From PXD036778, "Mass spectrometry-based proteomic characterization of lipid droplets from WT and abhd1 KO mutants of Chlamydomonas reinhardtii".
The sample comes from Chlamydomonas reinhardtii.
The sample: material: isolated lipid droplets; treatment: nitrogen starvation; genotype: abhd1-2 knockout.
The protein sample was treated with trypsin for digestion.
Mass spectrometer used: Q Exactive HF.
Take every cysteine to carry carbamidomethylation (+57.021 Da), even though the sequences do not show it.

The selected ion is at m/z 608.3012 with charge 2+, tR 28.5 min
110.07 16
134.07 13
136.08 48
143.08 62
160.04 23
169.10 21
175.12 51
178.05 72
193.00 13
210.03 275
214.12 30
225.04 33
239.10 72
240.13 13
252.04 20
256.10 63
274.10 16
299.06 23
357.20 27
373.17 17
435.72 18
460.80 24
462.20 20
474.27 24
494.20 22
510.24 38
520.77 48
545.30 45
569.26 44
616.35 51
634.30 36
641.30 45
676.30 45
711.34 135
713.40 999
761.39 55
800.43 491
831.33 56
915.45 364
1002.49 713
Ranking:
#1 AAASDSPAAAVER (very high)
Modified residues: none
Precursor mass error: -1.1 ppm
Share of listed intensity explained: 70%
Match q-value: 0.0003
Source protein: AB hydrolase-1 domain-containing protein (CHLRE_12g524600v5, A0A2K3D4B7)
Order not shown by the fragments: A10-E12
Peaks accounted for:
m/z 143.08: b2
m/z 169.10: internal-PA
m/z 175.12: y1
m/z 214.12: b3
m/z 240.13: internal-PAA
m/z 274.10: internal-ASD
m/z 357.20: y7^2
m/z 474.27: y4
m/z 545.30: y5
m/z 616.35: y6
m/z 713.40: y7
m/z 800.43: y8
m/z 915.45: y9
m/z 1002.49: y10